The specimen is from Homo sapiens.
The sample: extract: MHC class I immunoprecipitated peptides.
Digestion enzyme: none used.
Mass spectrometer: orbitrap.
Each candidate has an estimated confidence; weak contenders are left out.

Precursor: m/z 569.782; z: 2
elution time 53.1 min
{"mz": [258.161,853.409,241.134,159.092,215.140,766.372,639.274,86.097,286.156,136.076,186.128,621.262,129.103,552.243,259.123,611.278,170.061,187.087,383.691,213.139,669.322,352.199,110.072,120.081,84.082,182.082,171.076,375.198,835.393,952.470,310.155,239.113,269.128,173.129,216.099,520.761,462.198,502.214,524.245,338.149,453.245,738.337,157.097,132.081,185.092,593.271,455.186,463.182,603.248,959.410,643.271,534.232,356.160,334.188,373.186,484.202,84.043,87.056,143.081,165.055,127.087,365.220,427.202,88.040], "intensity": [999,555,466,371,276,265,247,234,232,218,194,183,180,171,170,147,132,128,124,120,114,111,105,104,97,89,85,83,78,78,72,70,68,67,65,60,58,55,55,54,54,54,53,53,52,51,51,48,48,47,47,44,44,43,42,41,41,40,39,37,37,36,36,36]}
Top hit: WVSPSETHPV [99%]
Modifications: none | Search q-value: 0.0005 | Protein match: Rab11 family-interacting protein 1 (RAB11FIP1, Q6WKZ4) | Residues: 1152-1161 | Taxon: Homo sapiens | Observed mass: 1137.549 Da
Fragment matches: 258.161 = a2, 853.409 = y8, 159.092 = W immonium, 215.140 = y2, 766.372 = y7, 286.156 = b2, 552.243 = internal PSETH, 383.691 = y7++, 669.322 = y6, 352.199 = y3, 110.072 = H immonium, 835.393 = y8-H2O, 952.470 = y9, 239.113 = internal TH, 453.245 = y4, 157.097 = internal SP-CO, 185.092 = internal SP, 455.186 = internal SETH, 334.188 = y3-H2O, 373.186 = b3, 84.043 = E-H2O immonium, 427.202 = y8++